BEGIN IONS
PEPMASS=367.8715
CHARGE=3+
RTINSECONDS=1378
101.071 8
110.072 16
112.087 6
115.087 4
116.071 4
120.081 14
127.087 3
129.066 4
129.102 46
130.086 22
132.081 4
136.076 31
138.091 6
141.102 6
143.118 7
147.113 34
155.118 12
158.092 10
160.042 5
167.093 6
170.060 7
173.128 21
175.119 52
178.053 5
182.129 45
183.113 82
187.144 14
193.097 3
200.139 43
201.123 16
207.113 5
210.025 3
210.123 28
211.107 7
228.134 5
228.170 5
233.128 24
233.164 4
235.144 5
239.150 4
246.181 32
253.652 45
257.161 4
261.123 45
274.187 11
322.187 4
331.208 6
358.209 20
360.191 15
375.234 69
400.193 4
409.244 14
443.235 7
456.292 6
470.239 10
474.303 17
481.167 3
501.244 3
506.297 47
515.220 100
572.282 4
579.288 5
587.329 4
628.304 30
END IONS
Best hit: [Carbamidomethyl]-REGDLVTVR
How sure: 45%
Other contenders: RE[Carbamidomethyl]GDLVTVR, 15%
These differ only in where the modification sits.
Observed mass: 1100.593 Da
Fragment matches, assuming the first:
175.119 y1+
274.187 y2+
375.234 y3+
474.303 y4+
400.193 b3+
515.220 b4+
628.304 b5+
158.092 y1-NH3+
257.161 y2-NH3+
358.209 y3-NH3+
456.292 y4-H2O+
112.087 imm(R-NH3)

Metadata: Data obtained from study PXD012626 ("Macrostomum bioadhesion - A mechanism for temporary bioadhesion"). Origin (species): Macrostomum lignano. Proteins were subjected to digestion with trypsin. The mass spectrometer used was Q Exactive, with HCD as the fragmentation method.